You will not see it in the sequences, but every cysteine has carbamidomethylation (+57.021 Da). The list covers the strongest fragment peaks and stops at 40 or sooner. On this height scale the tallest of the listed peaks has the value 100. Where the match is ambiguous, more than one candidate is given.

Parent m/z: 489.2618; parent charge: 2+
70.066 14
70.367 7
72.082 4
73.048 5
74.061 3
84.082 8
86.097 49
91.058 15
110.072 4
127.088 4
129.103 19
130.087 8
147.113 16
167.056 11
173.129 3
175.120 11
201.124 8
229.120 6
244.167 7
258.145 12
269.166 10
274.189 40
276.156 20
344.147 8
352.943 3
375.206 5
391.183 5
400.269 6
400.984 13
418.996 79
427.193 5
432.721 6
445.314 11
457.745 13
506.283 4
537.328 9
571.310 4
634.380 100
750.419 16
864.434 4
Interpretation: LDDPHRPK
Estimated probability: 0.99
Modified residues: none | Elemental formula: C42H68N14O13 | Intensity explained: 50% | Bond coverage: 7 of 7 | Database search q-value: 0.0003 | Neutral mass: 976.509 Da | Order not fixed by the main ion series: none
Fragment annotation:
m/z 70.066: imm. P
m/z 84.082: imm. K-NH3
m/z 86.097: imm. L/I
m/z 110.072: imm. H
m/z 129.103: y1-H2O
m/z 130.087: y1-NH3
m/z 147.113: y1
m/z 201.124: a2
m/z 229.120: b2
m/z 244.167: y2
m/z 269.166: y4²⁺
m/z 344.147: b3
m/z 375.206: y6²⁺
m/z 400.269: y3
m/z 432.721: y7²⁺
m/z 537.328: y4
m/z 634.380: y5
m/z 864.434: y7

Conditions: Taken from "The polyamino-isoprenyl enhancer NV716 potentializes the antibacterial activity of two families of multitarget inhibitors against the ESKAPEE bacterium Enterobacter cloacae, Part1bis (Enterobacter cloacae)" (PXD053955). Taxon: Enterobacter cloacae. Experimental condition: strain: ATCC 23355; material: cell lysate; extract: streptavidin enrichment of click-labelled proteins. Peptides were produced with trypsin as the protease. The peptides were measured on Q Exactive Plus. Fragments with a clear isotope pattern were recalculated as singly charged ions.